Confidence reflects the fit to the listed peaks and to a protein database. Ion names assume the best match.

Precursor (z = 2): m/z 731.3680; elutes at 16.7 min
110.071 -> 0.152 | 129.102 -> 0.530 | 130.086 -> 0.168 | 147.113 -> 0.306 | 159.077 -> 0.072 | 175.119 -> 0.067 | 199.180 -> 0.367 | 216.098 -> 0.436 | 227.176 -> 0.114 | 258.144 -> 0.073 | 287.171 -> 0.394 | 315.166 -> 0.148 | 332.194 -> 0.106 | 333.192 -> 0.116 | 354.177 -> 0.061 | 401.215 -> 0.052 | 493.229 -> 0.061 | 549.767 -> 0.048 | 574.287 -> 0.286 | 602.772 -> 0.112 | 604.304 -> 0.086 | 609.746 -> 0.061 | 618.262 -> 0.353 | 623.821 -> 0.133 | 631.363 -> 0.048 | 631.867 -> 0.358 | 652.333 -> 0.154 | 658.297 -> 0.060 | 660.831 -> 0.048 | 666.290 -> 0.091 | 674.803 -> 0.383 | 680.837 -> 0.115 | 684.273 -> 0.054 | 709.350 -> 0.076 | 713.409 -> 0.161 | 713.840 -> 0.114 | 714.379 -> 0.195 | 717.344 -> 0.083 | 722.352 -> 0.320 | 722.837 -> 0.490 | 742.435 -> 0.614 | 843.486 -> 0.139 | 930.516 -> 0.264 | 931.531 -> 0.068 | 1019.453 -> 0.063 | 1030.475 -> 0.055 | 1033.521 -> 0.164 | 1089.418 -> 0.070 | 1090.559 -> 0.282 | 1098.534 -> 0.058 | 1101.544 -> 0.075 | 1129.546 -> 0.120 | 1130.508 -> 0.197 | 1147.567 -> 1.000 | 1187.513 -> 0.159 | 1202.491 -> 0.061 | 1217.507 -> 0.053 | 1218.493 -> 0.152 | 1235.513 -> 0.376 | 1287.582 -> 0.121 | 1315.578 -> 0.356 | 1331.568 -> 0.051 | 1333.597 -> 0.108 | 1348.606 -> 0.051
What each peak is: y1 +K at 147.113; y2 +W at 333.192; y6 at 742.435; y7 +T at 843.486; y8 +S at 930.516; y9 +C at 1033.521; y11 +GG at 1147.567; y11²⁺ at 574.287; y12²⁺ +V at 623.821; y13²⁺ +G at 652.333; y14²⁺ +G at 680.837; b2 +TG at 159.077; b3 +G at 216.098; b4 +V at 315.166; b12 at 1030.475; b13 +V at 1129.546; y1-H2O at 129.102; y1-NH3 at 130.086; b5-H2O at 354.177; a4 at 287.171; a13 at 1101.544
ID: TGGVGGCSTPGRVWK
Match confidence: very high, 99%
Modified residues: none
Chemical formula: C62H100N20O19S
Precursor error: +1.4 ppm
Share of listed intensity explained: 46%
Residues the ladder does not order: P10-R12

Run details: The sample was prepared from Akkermansia muciniphila ATCC BAA-835. Recorded for this sample: strain: MucT (ATCC BAA-835); material: cells; medium: basal medium; treatment: vehicle control; time: 21 h. Cleaved with trypsin. Peptides were fragmented with HCD and the spectra were recorded on Orbitrap Exploris 480.